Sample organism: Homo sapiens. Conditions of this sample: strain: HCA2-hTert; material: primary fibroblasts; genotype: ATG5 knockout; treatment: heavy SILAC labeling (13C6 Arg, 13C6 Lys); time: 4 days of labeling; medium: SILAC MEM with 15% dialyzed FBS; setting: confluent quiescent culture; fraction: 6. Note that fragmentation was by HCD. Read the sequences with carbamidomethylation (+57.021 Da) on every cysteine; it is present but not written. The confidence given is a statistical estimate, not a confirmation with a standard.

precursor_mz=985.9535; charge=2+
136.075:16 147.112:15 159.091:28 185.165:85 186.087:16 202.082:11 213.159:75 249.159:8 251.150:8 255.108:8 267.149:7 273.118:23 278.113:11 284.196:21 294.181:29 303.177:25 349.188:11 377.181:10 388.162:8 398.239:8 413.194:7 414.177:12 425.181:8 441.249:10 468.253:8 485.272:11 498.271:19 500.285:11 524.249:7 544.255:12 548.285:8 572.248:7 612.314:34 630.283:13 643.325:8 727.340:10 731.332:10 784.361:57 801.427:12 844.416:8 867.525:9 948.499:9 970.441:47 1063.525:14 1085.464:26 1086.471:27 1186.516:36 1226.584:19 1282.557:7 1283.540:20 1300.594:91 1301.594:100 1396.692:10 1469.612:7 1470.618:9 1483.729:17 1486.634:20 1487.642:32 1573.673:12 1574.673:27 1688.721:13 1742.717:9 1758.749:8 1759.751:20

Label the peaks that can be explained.
147.112 → y1
159.091 → Imm-W
185.165 → a2
186.087 → int. AN
202.082 → int. NS
213.159 → b2
255.108 → int. ANS-H2O
273.118 → int. ANS
284.196 → b3
294.181 → y2
388.162 → int. NSW
398.239 → b4
441.249 → y3
485.272 → b5
498.271 → y4
612.314 → y5
727.340 → y6
784.361 → y7
970.441 → y8
1085.464 → y9
1086.471 → y9 M+1
1186.516 → y10
1282.557 → y11-H2O
1283.540 → y11-NH3
1469.612 → y12-NH3
1470.618 → y12-NH3 M+1
1486.634 → y12
1487.642 → y12 M+1
1573.673 → y13
1758.749 → y15

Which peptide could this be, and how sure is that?
LVANSWNTDWGDNGFFK (prob. 99%)

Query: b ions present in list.
b2, b3, b4 and b5.

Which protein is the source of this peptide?
Cathepsin B (CTSB, P07858), residues 295 to 311.